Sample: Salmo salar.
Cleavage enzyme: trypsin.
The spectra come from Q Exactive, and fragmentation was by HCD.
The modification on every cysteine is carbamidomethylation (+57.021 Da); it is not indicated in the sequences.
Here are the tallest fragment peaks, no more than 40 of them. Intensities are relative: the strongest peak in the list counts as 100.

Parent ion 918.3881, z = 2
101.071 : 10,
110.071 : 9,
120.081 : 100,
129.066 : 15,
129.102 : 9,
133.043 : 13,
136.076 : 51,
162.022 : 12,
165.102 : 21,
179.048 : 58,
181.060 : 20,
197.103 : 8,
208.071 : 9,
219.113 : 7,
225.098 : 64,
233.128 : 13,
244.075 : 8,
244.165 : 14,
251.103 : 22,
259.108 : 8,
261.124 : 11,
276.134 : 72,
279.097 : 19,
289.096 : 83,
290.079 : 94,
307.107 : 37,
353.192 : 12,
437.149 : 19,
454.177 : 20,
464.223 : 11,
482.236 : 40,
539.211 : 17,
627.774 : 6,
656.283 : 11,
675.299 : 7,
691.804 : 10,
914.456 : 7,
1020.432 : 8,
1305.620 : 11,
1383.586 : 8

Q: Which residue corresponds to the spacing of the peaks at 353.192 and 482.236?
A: Difference 129.044, in line with glutamate (E) (residue mass 129.043).

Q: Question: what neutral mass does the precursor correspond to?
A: Subtract 1.00728 from the m/z and multiply the result by 2: 1834.762 Da.

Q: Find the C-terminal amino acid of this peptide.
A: Residue: cysteine (C).

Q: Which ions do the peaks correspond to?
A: 179.048 (y1 +C) | 307.107 (y2 +Q) | 454.177 (y3 +F) | 225.098 (b2 +SH) | 353.192 (b3 +K) | 482.236 (b4 +E) | 1020.432 (b8) | 627.774 (b10^2 +YA) | 656.283 (b11^2 +G) | 691.804 (b12^2 +A) | 289.096 (y2-18) | 290.079 (y2-17) | 437.149 (y3-17) | 464.223 (b4-18) | 197.103 (a2) | 129.066 (int AG) | 219.113 (int AF) | 233.128 (int PY-28) | 251.103 (int YD-28) | 261.124 (int PY) | 276.134 (int FQ) | 279.097 (int YD) | 539.211 (int PYYD) | 101.071 (Imm-Q) | 110.071 (Imm-H) | 120.081 (Imm-F) | 133.043 (Imm-C(cam)) | 136.076 (Imm-Y)

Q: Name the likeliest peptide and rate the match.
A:
- SHKEPYYDYAGAFQC - 99%